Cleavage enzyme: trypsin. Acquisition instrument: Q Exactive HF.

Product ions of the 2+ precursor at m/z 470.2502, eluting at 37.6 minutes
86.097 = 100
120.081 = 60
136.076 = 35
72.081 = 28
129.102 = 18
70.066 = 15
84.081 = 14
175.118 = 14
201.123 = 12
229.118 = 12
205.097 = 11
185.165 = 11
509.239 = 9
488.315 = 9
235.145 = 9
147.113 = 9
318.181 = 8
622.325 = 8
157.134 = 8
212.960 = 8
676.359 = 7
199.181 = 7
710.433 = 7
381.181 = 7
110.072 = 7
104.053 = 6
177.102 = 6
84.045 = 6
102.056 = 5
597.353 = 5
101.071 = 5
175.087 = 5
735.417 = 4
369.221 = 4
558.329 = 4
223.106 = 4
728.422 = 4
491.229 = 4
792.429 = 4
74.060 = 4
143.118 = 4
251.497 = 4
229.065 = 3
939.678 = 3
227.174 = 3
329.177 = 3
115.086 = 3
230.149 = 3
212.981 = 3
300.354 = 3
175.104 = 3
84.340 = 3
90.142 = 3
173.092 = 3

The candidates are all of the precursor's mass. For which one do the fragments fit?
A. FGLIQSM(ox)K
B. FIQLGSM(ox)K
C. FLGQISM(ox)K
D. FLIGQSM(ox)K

Option: A; peptide: FGLIQSM(ox)K. Series b and y, matched ions: 7 for A, 3 for B, 5 for C and 4 for D.

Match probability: 0.99
Fragment assignments: L/I immonium (86.097); F immonium (120.081); y1-H2O+ (129.102); K-NH3 immonium (84.081); b2+ (205.097); y4+ (509.239); y1+ (147.113); b3+ (318.181); y5+ (622.325); internal LI-CO (199.181); y3+ (381.181); M immonium (104.053); a2+ (177.102); Q-NH3 immonium (84.045); Q immonium (101.071); y5-CH4SO+ (558.329); y4-H2O+ (491.229); y7+ (792.429); internal LI (227.174); y2-CH4SO+ (230.149)